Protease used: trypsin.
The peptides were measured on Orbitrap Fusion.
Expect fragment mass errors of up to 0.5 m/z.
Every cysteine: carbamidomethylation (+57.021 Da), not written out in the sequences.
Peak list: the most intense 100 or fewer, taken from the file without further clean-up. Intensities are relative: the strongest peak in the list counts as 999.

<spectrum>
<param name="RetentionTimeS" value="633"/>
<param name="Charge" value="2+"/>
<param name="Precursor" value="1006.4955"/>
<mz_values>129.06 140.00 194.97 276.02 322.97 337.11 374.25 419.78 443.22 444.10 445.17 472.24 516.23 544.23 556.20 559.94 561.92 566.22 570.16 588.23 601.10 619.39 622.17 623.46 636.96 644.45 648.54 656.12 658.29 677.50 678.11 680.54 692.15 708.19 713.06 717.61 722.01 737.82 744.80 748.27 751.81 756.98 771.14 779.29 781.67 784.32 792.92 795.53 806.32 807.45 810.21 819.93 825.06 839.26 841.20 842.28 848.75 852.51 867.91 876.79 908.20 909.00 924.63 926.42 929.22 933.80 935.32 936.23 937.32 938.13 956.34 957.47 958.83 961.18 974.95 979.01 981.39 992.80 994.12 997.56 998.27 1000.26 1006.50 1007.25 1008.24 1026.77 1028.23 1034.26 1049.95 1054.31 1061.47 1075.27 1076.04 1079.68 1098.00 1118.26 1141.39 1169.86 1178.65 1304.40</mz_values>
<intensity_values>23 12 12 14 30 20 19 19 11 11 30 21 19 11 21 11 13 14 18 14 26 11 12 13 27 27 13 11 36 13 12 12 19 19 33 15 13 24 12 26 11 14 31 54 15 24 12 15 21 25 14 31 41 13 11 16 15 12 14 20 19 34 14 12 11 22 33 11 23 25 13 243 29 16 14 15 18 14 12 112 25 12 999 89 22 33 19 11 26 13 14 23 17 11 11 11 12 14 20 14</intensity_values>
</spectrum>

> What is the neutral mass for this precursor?
2010.976 Da, which is the difference m/z − 1.00728 multiplied by 2.

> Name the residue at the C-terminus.
Lysine, K.

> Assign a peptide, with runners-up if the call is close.
HGKNEAAASAGSSADAAAANIK
Probability: 0.99

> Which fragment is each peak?
mz,ion
129.06,y1-H2O
194.97,b2
322.97,b3
374.25,y3
445.17,y4
516.23,y5
566.22,b5
570.16,y6-NH3
658.29,y7
708.19,b7
779.29,b8
784.32,b18²⁺
819.93,b19²⁺
876.79,b20²⁺
937.32,b10
938.13,y21²⁺
997.56,prec-H2O²⁺